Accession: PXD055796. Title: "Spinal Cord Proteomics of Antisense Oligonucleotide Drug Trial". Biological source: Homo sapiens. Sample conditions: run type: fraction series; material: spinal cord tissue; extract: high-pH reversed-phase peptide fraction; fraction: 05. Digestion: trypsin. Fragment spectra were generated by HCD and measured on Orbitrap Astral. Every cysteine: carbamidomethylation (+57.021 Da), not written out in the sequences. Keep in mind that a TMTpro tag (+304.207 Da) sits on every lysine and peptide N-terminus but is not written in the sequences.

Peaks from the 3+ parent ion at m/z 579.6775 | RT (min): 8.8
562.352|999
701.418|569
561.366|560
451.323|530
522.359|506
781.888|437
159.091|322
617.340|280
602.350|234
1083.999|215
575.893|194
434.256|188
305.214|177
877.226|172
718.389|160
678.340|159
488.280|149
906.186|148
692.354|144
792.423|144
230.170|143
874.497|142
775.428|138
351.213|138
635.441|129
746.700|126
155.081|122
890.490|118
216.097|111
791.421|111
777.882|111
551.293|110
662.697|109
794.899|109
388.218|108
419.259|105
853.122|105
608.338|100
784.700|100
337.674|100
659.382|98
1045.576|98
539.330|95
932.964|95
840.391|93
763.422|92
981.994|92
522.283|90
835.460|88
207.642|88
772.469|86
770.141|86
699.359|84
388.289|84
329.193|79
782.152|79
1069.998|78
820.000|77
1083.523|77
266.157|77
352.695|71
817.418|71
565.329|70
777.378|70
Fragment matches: 701.418 b4; 451.323 y1; 522.359 y2; 159.091 immonium W; 602.350 b3; 434.256 b1; 305.214 tag ion; 635.441 y3
Top hit: EPAVWSQLAK
Est. probability: 99%
PTMs: only the fixed ones; Molecular formula: C68[13C]14H131N15[15N]4O21; Share of listed intensity explained: 25%; Bond coverage: 6 of 9; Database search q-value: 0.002; Organism: Homo sapiens